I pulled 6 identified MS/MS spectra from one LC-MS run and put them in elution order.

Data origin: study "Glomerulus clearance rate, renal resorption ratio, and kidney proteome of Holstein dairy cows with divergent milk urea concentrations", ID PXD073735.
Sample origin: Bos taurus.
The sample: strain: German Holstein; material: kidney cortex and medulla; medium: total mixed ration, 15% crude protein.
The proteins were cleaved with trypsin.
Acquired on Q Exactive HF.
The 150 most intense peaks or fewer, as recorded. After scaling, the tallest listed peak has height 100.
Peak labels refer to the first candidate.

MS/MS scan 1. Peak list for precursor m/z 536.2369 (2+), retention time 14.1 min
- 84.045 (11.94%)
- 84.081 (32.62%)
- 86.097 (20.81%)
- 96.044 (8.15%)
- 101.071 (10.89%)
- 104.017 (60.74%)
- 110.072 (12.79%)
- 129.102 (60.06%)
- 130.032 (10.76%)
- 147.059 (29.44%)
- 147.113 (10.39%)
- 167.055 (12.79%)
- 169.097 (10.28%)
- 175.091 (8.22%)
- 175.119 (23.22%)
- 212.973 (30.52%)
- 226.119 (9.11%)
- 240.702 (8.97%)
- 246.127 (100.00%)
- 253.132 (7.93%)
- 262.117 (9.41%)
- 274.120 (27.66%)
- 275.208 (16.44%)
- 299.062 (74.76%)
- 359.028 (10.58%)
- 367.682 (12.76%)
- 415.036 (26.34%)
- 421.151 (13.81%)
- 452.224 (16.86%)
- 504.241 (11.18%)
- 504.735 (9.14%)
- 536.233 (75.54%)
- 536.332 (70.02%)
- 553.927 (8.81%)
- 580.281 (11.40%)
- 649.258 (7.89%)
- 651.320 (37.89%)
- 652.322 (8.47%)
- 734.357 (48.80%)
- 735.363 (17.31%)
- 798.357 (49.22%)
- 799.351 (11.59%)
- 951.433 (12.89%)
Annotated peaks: 175.119 = y1; 452.224 = y3; 580.281 = y4; 651.320 = y5; 798.357 = y6; 274.120 = b2; 421.151 = b3; 734.357 = y6-CH4SO; 147.059 = a1; 246.127 = a2; 504.241 = parent-CH4SO++; 84.045 = immonium Q-NH3; 101.071 = immonium Q; 652.322 = y5 13C; 735.363 = y6-CH4SO 13C
ID: C(+71.04)VM(+15.99)AQYNR 0.99

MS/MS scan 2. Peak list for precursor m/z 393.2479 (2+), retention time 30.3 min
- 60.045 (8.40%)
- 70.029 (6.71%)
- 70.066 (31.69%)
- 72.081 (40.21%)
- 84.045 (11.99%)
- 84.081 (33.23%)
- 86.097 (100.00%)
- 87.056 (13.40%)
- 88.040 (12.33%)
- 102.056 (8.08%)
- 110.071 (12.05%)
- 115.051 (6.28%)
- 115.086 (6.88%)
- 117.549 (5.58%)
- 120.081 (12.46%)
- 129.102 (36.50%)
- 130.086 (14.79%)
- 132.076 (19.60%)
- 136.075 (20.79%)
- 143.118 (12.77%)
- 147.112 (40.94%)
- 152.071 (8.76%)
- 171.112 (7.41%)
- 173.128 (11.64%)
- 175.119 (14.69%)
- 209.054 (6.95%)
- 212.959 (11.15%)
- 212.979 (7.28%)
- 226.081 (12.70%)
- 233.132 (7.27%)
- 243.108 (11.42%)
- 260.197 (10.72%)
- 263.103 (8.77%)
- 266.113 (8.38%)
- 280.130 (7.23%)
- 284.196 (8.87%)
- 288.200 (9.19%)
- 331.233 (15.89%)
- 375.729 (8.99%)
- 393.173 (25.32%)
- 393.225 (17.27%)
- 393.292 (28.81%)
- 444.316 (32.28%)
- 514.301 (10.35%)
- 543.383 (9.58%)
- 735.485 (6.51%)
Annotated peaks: 147.112 = y1; 260.197 = y2; 331.233 = y3; 444.316 = y4; 543.383 = y5; 243.108 = b2; 129.102 = y1-H2O; 130.086 = y1-NH3; 226.081 = b2-NH3; 87.056 = a1; 284.196 = int. VLA; 72.081 = immonium V; 84.045 = immonium Q-NH3; 84.081 = immonium K-NH3; 86.097 = immonium L/I
ID: NQVLALK 0.99

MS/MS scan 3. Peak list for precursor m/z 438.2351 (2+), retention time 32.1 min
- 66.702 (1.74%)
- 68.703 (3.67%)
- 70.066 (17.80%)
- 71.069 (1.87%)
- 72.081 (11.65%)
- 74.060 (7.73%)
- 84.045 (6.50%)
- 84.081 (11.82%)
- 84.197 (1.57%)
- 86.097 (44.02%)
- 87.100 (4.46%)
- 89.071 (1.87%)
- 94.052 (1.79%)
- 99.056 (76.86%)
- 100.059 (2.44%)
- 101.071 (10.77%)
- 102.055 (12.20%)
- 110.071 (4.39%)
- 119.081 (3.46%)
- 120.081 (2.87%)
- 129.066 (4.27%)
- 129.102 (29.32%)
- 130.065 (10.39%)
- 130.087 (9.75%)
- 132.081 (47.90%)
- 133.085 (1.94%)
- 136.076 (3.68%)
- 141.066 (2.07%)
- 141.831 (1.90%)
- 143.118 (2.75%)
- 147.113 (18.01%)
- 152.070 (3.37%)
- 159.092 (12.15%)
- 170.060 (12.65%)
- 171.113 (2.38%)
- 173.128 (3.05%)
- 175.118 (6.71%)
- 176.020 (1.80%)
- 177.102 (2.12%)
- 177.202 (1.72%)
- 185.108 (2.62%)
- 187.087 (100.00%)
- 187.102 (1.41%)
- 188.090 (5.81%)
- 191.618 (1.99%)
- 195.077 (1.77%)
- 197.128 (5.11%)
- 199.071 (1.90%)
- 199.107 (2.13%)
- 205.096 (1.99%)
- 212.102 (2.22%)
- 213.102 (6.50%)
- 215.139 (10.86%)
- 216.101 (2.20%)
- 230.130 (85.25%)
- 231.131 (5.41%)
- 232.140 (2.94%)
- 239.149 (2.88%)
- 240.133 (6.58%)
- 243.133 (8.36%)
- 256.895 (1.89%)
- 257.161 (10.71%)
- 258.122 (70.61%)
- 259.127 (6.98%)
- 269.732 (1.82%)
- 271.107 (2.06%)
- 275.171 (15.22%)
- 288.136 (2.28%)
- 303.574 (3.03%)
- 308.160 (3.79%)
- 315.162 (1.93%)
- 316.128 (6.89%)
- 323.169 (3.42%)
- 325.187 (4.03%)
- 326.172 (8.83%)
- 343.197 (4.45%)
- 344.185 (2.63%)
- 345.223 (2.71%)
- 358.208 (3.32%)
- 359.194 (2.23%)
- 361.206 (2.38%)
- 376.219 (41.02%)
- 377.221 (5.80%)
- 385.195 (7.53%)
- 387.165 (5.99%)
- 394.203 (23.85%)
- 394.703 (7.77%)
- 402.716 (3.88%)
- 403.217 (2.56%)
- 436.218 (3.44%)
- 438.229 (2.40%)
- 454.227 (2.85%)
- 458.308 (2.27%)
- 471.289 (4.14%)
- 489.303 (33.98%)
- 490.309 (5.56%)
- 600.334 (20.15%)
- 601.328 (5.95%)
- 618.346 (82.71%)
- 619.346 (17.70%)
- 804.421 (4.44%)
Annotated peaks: 147.113 = y1; 275.171 = y2; 376.219 = y3; 489.303 = y4; 618.346 = y5; 804.421 = y6; 402.716 = y6++; 258.122 = b2; 387.165 = b3; 129.102 = y1-H2O; 130.087 = y1-NH3; 257.161 = y2-H2O; 358.208 = y3-H2O; 359.194 = y3-NH3; 471.289 = y4-H2O; 600.334 = y5-H2O; 394.203 = y6-NH3++; 230.130 = a2; 197.128 = int. IT-H2O; 215.139 = int. IT; 243.133 = int. EI; 288.136 = int. WE-CO; 316.128 = int. WE; 325.187 = int. ITQ-H2O; 343.197 = int. ITQ; 74.060 = immonium T; 84.045 = immonium E-H2O; 84.081 = immonium K-NH3; 86.097 = immonium L/I; 101.071 = immonium Q; 102.055 = immonium E; 159.092 = immonium W; 87.100 = immonium L/I 13C; 231.131 = a2 13C; 259.127 = b2 13C; 377.221 = y3 13C; 394.703 = y6-NH3++ 13C; 403.217 = y6++ 13C; 490.309 = y4 13C; 619.346 = y5 13C
ID: AWEITQK 0.99

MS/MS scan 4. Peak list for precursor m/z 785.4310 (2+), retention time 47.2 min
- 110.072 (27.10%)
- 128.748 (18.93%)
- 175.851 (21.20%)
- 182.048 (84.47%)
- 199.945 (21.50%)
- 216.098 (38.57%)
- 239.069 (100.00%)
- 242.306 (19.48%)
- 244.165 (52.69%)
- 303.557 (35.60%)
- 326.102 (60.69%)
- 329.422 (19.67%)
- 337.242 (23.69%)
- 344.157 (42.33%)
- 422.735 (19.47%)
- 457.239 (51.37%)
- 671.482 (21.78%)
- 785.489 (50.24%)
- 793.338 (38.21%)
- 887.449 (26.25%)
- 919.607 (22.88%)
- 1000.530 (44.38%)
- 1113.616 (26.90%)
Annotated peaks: 244.165 = y2; 887.449 = y8; 1000.530 = y9; 1113.616 = y10; 216.098 = b2; 344.157 = b3; 457.239 = b4
ID: NTQIIIQEESGIPK 0.90

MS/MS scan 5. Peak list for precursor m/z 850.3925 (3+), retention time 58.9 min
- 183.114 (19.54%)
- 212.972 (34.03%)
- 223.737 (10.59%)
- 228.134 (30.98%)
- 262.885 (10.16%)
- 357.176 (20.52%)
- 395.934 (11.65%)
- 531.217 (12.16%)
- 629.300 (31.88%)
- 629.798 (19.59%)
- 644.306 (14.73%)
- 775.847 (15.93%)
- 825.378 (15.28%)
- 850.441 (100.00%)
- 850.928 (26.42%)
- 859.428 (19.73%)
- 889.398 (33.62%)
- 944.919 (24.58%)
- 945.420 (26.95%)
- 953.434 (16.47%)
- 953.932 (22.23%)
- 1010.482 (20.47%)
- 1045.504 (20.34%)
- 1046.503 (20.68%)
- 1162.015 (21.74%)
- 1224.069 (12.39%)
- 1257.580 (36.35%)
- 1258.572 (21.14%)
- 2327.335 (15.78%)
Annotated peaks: 859.428 = y8; 1045.504 = y9; 1257.580 = y11; 629.300 = y11++; 889.398 = y15++; 953.434 = y16++; 228.134 = b2; 357.176 = b3; 531.217 = b4; 644.306 = b5; 944.919 = y16-NH3++; 629.798 = y11++ 13C; 945.420 = y16-NH3++ 13C; 953.932 = y16++ 13C; 1046.503 = y9 13C; 1258.572 = y11 13C
ID: LNEC(+71.04)LQEVYEPDWPGRDEASK 0.90

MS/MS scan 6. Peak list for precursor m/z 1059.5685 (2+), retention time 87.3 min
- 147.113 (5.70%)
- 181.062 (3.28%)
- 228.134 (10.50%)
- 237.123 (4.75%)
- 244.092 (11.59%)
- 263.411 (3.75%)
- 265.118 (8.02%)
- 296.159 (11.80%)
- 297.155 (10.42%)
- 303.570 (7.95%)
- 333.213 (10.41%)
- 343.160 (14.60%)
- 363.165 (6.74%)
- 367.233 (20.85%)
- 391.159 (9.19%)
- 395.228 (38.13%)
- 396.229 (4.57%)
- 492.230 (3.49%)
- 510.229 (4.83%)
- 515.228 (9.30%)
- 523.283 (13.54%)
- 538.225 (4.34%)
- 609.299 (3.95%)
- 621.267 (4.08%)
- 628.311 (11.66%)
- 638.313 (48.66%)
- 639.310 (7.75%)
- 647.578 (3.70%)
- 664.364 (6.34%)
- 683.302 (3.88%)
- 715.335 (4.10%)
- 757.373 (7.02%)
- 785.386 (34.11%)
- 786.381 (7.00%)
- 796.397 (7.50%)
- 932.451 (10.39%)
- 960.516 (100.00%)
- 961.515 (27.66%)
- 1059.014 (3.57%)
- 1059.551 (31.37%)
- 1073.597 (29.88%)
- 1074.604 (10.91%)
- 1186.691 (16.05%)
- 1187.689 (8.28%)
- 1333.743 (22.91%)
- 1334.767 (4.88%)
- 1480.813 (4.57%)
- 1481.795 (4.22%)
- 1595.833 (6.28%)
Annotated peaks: 147.113 = y1; 333.213 = y3; 664.364 = y6; 960.516 = y9; 1073.597 = y10; 1186.691 = y11; 1333.743 = y12; 1480.813 = y13; 1595.833 = y14; 296.159 = b3; 395.228 = b4; 523.283 = b5; 638.313 = b6; 785.386 = b7; 932.451 = b8; 367.233 = a4; 228.134 = int. VQ; 244.092 = int. QD; 297.155 = int. PAQ; 343.160 = int. VQD; 391.159 = int. QDF; 515.228 = int. PAQSM; 538.225 = int. QDFF; 628.311 = int. PAQSMI; 396.229 = b4 13C; 961.515 = y9 13C; 1074.604 = y10 13C; 1187.689 = y11 13C
ID: (-17.03)-QALVQDFFLLPAQSMISVK 0.99